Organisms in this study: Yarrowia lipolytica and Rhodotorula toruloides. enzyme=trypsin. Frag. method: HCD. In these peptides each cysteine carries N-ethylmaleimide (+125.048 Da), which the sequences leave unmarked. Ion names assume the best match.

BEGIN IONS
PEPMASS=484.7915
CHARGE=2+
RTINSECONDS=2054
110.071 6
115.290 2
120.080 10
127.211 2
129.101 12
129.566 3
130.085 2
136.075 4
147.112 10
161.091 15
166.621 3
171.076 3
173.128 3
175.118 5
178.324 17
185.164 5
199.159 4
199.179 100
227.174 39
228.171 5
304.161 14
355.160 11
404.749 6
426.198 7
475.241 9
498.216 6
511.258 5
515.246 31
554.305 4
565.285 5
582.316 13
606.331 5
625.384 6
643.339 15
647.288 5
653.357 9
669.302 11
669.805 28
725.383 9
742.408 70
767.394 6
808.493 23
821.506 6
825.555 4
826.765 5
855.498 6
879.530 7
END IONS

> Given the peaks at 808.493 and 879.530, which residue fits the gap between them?
The observed gap, 71.037, agrees with the residue mass of alanine (A), 71.037.

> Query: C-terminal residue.
Alanine, i.e. A.

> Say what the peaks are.
| m/z | ion |
|---|---|
| 161.091 | y2+ |
| 199.179 | a2+ |
| 227.174 | b2+ |
| 228.171 | int(VK) |
| 355.160 | int(PEQ) |
| 404.749 | b7++ |
| 426.198 | int(PEQA) |
| 498.216 | y5-NH3+ |
| 515.246 | y5+ |
| 643.339 | y6+ |
| 725.383 | y7-NH3+ |
| 742.408 | y7+ |
| 808.493 | b7+ |
| 855.498 | y8+ |
| 879.530 | b8+ |

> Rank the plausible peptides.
{"LIVKPEQAA": 0.99}

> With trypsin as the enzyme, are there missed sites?
No, none.

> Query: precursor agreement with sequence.
The calculated m/z equals 484.7924; accordingly, the error equals -1.8 ppm.

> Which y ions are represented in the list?
y2, y5, y6, y7 and y8.

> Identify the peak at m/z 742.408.
m/z 742.408: y7+, the last 7 residues (VKPEQAA), charge 1+.